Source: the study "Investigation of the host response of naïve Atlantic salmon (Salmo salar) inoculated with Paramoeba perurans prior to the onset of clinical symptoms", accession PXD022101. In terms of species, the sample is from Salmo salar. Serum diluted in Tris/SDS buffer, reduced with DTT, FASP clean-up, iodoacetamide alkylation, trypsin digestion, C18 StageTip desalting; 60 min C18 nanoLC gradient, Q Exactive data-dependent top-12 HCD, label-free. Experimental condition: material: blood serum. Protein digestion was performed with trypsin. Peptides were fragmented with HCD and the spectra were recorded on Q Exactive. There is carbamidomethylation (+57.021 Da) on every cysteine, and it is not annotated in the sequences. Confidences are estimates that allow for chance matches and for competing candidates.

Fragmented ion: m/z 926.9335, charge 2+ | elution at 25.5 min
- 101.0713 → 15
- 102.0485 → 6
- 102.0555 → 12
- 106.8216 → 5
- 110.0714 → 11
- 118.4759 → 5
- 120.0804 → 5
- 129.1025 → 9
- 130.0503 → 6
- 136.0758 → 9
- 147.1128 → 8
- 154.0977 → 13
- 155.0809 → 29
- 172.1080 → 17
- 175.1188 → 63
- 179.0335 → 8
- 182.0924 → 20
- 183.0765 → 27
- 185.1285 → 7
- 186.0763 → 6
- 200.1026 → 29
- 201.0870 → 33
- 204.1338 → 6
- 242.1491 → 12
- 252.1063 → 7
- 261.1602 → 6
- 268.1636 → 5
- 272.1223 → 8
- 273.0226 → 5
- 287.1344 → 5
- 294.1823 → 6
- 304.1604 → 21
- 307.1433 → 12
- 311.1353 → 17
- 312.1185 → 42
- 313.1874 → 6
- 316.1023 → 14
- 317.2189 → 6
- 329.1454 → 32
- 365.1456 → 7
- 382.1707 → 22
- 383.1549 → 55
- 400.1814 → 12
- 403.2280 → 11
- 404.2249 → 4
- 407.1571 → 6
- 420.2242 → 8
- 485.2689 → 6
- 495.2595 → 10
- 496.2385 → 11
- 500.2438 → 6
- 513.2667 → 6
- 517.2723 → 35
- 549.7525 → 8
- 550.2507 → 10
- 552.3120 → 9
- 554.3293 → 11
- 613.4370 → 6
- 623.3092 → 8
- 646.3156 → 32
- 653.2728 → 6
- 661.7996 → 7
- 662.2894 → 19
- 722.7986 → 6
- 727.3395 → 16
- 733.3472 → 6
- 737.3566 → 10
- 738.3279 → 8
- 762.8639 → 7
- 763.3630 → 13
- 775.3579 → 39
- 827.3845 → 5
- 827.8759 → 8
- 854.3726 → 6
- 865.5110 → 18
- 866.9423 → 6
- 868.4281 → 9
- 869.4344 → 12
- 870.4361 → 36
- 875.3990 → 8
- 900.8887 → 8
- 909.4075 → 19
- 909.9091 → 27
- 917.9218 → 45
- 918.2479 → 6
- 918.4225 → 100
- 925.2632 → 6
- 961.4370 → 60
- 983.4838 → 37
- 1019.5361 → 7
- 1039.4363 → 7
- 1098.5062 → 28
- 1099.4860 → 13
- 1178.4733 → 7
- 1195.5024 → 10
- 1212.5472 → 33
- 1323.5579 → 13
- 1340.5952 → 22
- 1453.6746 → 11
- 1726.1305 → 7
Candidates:
1. QAEALQNHWEENVER (confidence 99%)
Calculated monoisotopic mass: 1851.8500 Da; Share of listed intensity explained: 67%; Backbone bonds with an ion: 13 of 14; Residues the ladder does not order: Q1-A2
Peak identities: 918.4225 = p-NH3++, 175.1188 = y1, 961.4370 = y7, 383.1549 = b4-NH3, 917.9218 = p-H2O++, 312.1185 = b3-NH3, 775.3579 = y6, 517.2723 = y4, 1212.5472 = y9, 201.0870 = internal AE, 646.3156 = y5, 329.1454 = b3, 200.1026 = b2, 1098.5062 = y8, 183.0765 = b2-NH3, 1340.5952 = y10, 382.1707 = b4-H2O, 304.1604 = y2, 182.0924 = b2-H2O, 662.2894 = y10-NH3++, 311.1353 = b3-H2O, 172.1080 = a2, 727.3395 = y11++, 101.0713 = a1, 763.3630 = y12++ M+1, 400.1814 = b4, 102.0555 = imm(E), 242.1491 = internal LQ, 496.2385 = b5-NH3, 403.2280 = y3, 1453.6746 = y11, 110.0714 = imm(H), 495.2595 = b5-H2O, 737.3566 = b7-H2O, 550.2507 = y8++ M+1, 1195.5024 = y9-NH3, 272.1223 = internal AEA, 549.7525 = y8++, 623.3092 = b6-H2O, 875.3990 = b8-NH3, 762.8639 = y12++, 661.7996 = y10-H2O++, 185.1285 = internal AL, 500.2438 = y4-NH3, 313.1874 = internal ALQ, 513.2667 = b5, 485.2689 = a5, 287.1344 = y2-NH3, 827.3845 = y13++